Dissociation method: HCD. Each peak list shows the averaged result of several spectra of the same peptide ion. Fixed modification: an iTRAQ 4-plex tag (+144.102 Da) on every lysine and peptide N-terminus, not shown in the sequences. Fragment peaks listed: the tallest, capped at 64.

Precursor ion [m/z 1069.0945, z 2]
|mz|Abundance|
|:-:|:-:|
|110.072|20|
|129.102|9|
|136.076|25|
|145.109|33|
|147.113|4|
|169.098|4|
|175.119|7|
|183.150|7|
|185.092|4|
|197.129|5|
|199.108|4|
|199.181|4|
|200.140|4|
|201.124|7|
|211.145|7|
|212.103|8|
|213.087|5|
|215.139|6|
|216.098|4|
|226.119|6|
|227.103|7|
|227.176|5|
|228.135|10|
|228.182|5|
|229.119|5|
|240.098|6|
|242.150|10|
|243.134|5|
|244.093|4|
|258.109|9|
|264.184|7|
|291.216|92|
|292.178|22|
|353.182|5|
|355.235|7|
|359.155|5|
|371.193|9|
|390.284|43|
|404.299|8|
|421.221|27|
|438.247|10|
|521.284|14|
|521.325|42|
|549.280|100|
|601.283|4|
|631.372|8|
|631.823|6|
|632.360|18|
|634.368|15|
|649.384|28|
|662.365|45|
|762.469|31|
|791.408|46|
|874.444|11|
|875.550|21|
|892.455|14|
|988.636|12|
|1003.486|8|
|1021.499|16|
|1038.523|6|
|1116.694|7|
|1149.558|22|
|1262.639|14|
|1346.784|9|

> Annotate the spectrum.
291.216 is y1 | 390.284 is y2 | 521.325 is y3 | 649.384 is y4 | 762.469 is y5 | 875.550 is y6 | 988.636 is y7 | 1116.694 is y8 | 1346.784 is y10 | 292.178 is b1 | 421.221 is b2 | 549.280 is b3 | 662.365 is b4 | 791.408 is b5 | 892.455 is b6 | 1021.499 is b7 | 1149.558 is b8 | 1262.639 is b9 | 631.372 is y4-H2O | 632.360 is y4-NH3 | 874.444 is b6-H2O | 1003.486 is b7-H2O | 264.184 is a1 | 521.284 is a3 | 634.368 is a4 | 199.181 is internal-LL-CO | 215.139 is internal-LE-CO | 227.176 is internal-LL | 240.098 is internal-EQ-H2O | 242.150 is internal-QL | 243.134 is internal-LE | 258.109 is internal-EQ | 353.182 is internal-EQL-H2O | 355.235 is internal-QLL | 359.155 is internal-TEQ | 371.193 is internal-EQL | 145.109 is whole tag

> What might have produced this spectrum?
FEQLETEQLLLQMVK (prob. 99%)

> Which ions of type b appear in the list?
b1, b2, b3, b4, b5, b6, b7, b8 and b9.

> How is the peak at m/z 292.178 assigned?
At m/z 292.178: b1, corresponding to the first residue (F), charge 1+.

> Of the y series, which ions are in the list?
y1, y2, y3, y4, y5, y6, y7, y8 and y10.